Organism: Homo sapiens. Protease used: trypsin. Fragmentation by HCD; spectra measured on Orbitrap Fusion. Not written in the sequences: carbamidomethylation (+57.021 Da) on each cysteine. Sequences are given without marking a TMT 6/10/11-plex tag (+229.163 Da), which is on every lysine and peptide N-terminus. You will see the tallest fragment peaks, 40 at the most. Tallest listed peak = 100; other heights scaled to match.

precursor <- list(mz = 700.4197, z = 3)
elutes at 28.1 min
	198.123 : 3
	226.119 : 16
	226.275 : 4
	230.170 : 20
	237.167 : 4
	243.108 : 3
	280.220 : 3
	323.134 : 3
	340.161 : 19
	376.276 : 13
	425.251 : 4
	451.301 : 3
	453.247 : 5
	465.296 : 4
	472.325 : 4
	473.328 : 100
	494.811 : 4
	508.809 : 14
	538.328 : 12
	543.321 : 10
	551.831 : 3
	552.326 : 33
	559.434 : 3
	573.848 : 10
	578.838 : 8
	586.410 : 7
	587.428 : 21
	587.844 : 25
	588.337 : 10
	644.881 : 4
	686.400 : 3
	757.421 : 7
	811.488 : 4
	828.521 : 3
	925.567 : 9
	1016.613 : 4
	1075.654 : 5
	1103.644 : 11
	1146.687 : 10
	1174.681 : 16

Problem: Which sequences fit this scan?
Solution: KPASSSSAPQNIPK - 99%

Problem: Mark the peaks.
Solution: y1 376.276, y2 473.328, y2²⁺ 237.167, y3 586.410, y5 828.521, y6 925.567, b1 587.428, b5²⁺ 465.296, b6 1016.613, b6²⁺ 508.809, b7 1103.644, b7²⁺ 552.326, b8 1174.681, b8²⁺ 587.844, b11²⁺ 757.421, y5-NH3 811.488, b7-H2O²⁺ 543.321, b8-H2O²⁺ 578.838, a1 559.434, a7 1075.654, a8 1146.687, PQ-CO internal 198.123, PQ internal 226.119, QN internal 243.108, PQN internal 340.161, PQNI internal 453.247, intact tag 230.170